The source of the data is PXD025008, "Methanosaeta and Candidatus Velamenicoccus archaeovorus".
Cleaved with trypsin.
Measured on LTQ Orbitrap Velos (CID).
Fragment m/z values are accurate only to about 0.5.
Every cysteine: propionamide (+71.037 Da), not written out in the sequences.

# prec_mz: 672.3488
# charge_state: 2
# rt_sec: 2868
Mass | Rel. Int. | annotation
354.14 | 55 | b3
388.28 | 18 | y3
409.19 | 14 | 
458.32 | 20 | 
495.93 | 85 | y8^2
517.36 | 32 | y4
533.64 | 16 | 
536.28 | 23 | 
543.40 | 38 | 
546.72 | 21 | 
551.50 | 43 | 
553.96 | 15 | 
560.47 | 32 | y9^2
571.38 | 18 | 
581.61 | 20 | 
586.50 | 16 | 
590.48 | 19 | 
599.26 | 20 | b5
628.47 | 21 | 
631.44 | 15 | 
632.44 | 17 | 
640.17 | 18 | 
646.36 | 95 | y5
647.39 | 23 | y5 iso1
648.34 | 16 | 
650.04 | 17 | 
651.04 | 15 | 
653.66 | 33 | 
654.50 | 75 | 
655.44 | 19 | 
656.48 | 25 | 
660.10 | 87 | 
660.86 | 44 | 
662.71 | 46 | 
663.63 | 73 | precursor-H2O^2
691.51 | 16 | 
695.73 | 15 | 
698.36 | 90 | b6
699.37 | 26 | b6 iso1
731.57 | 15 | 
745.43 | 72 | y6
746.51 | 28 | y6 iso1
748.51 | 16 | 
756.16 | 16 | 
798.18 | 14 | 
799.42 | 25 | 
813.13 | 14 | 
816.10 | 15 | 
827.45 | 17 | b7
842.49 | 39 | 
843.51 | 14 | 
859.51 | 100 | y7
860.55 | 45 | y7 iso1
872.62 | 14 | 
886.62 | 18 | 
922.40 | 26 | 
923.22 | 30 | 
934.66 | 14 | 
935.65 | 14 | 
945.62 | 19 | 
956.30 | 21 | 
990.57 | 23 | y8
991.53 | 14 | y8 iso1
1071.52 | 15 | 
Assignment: (pyro)-QLEMNVEELKK
Estimated probability: 99%
Other contenders: none in contention
Modified residues: cyclisation to pyroglutamate on the N-terminus; Molecular formula: C58H98N14O20S; Calculated mass: 1342.6803 Da; Mass error: +2.1 ppm; Intensity explained: 44%; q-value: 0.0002; Precursor neutral mass: 1342.683 Da; Order not fixed by the main ion series: Q1-L2, L9-K11